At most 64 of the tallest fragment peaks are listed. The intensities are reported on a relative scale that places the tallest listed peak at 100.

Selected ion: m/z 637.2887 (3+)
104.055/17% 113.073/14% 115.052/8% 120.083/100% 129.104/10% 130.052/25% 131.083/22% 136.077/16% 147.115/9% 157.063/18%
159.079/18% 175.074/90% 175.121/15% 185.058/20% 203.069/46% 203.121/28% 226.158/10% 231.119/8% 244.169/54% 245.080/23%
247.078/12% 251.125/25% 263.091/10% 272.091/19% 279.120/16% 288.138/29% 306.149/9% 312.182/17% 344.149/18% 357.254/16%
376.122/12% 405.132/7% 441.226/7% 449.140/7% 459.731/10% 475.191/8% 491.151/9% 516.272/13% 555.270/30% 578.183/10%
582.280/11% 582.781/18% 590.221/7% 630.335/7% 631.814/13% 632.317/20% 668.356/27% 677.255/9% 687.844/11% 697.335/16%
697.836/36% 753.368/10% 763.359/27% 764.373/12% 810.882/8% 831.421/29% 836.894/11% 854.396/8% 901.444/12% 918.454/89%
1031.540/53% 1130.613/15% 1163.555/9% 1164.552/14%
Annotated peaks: y1 (175.121), y2 (312.182), y3 (441.226), y4 (555.270), y5 (668.356), y6 (831.421), y7 (918.454), y7^2+ (459.731), y8 (1031.540), y8^2+ (516.272), y9 (1130.613), y10^2+ (630.335), y11^2+ (687.844), y12^2+ (753.368), y13^2+ (810.882), y14^2+ (854.396), b2 (203.069), b4 (405.132), b2-18 (185.058), b3-18 (272.091), a2 (175.074), internal-DE (245.080), internal-DM (247.078), internal-DEV (344.149), internal-MDE (376.122), internal-SDMD (449.140), internal-MDEV (475.191), internal-DMDE (491.151), immonium M (104.055), immonium Y (136.077)
Potential peptides:
1. DSSDMDEVISYLNEHR, probability 99%
PTMs: none
Chemical formula: C78H120N22O32S
Theoretical neutral mass: 1908.8160 Da
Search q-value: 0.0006
Species: Carnobacterium maltaromaticum
Specificity: one end was not made by the enzyme
Residues the ladder does not order: D1-S2

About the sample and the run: The sample: material: bacterial cells; medium: meat simulation medium; time: exponential growth phase. Peptides were produced with trypsin as the protease. Spectra were acquired by HCD fragmentation; the instrument was Q Exactive HF-X.